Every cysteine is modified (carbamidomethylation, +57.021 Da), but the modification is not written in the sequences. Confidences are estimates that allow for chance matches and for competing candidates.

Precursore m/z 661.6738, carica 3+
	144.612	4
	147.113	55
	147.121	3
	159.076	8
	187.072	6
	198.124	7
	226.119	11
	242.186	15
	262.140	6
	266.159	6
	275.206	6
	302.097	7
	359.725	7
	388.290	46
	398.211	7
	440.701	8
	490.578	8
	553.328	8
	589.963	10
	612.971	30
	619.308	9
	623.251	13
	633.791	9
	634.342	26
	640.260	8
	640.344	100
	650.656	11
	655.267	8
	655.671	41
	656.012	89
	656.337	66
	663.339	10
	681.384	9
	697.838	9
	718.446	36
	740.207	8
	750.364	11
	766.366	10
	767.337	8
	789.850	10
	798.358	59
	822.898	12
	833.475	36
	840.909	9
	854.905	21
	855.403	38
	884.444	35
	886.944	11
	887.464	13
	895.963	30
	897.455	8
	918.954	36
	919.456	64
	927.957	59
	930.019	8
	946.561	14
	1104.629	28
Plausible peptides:
1. KSSGM[Oxidation]DKESALDKSDLKK (prob. 99%)
Formula: C81H143N23O32S
Precursor error: +0.3 ppm
Bond coverage: 10 of 17
Neutral mass: 1982.000 Da
Annotated peaks:
* 147.11 = y1
* 159.08 = int. SA
* 198.12 = b2-H2O
* 242.19 = int. LK
* 275.21 = y2
* 359.73 = y6++
* 388.29 = y3
* 589.96 = y16+++
* 640.34 = precursor-CH4SO+++
* 655.67 = precursor-H2O+++
* 681.38 = y12++
* 718.45 = y6
* 789.85 = b15-NH3++
* 798.36 = b15++
* 833.48 = y7
* 854.91 = b16++
* 855.40 = b16++ isotope
* 884.44 = y16++
* 895.96 = y17-CH4SO++
* 918.95 = b17++
* 919.46 = y17-NH3++
* 927.96 = y17++
* 946.56 = y8
* 1104.63 = y10

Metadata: Species: Homo sapiens. The sample: method: label-free. The sample was digested using trypsin. Ion dissociation was performed by HCD.